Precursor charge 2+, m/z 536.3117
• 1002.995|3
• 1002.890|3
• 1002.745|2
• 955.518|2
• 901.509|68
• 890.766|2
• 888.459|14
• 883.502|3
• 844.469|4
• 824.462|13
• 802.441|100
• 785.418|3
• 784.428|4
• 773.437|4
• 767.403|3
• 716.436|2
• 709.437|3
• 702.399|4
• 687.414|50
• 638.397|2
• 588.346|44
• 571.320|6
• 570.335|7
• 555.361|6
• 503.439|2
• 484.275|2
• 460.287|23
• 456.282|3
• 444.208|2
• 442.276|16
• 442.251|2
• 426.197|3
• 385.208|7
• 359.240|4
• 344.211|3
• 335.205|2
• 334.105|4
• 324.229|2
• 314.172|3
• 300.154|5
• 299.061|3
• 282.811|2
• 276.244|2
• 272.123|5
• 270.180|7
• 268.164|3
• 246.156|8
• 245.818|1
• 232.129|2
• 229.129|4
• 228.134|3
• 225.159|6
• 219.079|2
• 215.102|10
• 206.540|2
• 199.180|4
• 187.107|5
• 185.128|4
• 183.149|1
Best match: GIVDVQTIAR
Est. probability: 0.99
PTMs: none; Calculated mass: 1070.6084 Da; Error: +0.4 ppm; Matched intensity: 77%; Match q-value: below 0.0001; Protein: S-adenosylmethionine synthase (metK, Q8KEG7); Protein's organism: Chlorobaculum tepidum; Observed mass: 1070.609 Da
Explained peaks:
• 1002.995|3 (?)
• 1002.890|3 (?)
• 1002.745|2 (?)
• 955.518|2 (?)
• 901.509|68 (y8)
• 890.766|2 (?)
• 888.459|14 (?)
• 883.502|3 (y8-H2O)
• 844.469|4 (?)
• 824.462|13 (?)
• 802.441|100 (y7)
• 785.418|3 (y7-NH3)
• 784.428|4 (y7-H2O)
• 773.437|4 (?)
• 767.403|3 (?)
• 716.436|2 (?)
• 709.437|3 (?)
• 702.399|4 (?)
• 687.414|50 (y6)
• 638.397|2 (?)
• 588.346|44 (y5)
• 571.320|6 (y5-NH3)
• 570.335|7 (y5-H2O)
• 555.361|6 (?)
• 503.439|2 (?)
• 484.275|2 (b5)
• 460.287|23 (y4)
• 456.282|3 (a5)
• 444.208|2 (int(DVQT))
• 442.276|16 (y4-H2O)
• 442.251|2 (y8-H2O(2+))
• 426.197|3 (?)
• 385.208|7 (b4)
• 359.240|4 (y3)
• 344.211|3 (y6(2+))
• 335.205|2 (y6-H2O(2+))
• 334.105|4 (?)
• 324.229|2 (?)
• 314.172|3 (int(VDV))
• 300.154|5 (?)
• 299.061|3 (?)
• 282.811|2 (?)
• 276.244|2 (?)
• 272.123|5 (?)
• 270.180|7 (b3)
• 268.164|3 (?)
• 246.156|8 (y2)
• 245.818|1 (?)
• 232.129|2 (?)
• 229.129|4 (y2-NH3)
• 228.134|3 (int(VQ))
• 225.159|6 (?)
• 219.079|2 (?)
• 215.102|10 (int(VD))
• 206.540|2 (?)
• 199.180|4 (?)
• 187.107|5 (int(VD-CO))
• 185.128|4 (?)
• 183.149|1 (?)
Probably co-isolated: AIDAM[+15.9949]IPIGR (2+, m/z 536.79): 185.128 -> b2, 300.154 -> b3, 555.361 -> y5, 702.399 -> y6, 773.437 -> y7, 888.459 -> y8

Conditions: Derived from Chlorobaculum tepidum TLS. Sample details: material: whole cell lysate; time: 40 hours post incubation. The peptides come from proteins digested with trypsin. Fragmentation method: HCD.